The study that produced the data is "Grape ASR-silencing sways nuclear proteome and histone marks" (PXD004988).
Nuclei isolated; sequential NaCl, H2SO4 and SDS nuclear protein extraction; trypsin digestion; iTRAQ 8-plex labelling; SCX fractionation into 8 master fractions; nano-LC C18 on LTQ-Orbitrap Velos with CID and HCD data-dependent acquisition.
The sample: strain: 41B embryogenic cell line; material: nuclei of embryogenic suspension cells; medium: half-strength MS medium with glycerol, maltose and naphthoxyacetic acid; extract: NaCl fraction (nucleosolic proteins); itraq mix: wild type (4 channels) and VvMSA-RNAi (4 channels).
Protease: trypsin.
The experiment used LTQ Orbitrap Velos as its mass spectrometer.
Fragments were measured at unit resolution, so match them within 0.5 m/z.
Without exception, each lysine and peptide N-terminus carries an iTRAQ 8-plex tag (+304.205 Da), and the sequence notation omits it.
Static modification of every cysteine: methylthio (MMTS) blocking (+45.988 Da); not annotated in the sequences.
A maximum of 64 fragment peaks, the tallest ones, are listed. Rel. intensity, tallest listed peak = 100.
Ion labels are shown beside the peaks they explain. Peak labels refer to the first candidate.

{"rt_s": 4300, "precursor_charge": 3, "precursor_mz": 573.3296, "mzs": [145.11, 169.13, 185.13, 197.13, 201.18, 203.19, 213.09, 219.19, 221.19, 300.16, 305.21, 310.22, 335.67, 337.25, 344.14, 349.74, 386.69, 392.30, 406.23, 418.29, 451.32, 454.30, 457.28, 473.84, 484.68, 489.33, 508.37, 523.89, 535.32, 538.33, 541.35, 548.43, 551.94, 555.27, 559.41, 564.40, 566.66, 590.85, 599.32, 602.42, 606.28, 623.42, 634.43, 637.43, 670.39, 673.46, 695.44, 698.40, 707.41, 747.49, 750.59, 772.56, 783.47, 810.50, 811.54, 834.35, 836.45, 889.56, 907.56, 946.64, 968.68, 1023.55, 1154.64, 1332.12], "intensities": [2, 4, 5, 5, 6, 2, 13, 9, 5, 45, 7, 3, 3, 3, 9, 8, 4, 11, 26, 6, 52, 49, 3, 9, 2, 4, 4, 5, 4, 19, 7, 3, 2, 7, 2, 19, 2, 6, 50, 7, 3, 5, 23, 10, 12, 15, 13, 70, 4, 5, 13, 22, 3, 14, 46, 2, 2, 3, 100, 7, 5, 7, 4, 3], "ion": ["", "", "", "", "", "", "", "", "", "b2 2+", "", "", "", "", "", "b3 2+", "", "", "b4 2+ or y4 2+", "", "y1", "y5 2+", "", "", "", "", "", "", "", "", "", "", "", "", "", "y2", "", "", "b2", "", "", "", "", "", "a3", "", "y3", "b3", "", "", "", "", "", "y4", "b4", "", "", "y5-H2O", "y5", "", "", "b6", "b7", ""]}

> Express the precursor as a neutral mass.
The calculation (m/z − 1.00728) × 3 returns 1716.967 Da.

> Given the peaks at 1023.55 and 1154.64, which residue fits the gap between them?
The residue mass of methionine (M) is 131.04, which matches the gap of 131.09.

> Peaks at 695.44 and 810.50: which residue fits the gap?
They sit 115.06 apart, and that matches aspartate (D) (residue mass 115.03).

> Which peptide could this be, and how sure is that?
FM(+15.99)VIPDMLK
Chance of being right: 99%
Next best: none close

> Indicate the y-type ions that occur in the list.
y1, y2, y3, y4 and y5.

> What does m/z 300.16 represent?
The signal at m/z 300.16 corresponds to b2 2+, namely the first 2 residues (FM), charge 2+.

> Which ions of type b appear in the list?
b2, b3, b4, b6 and b7.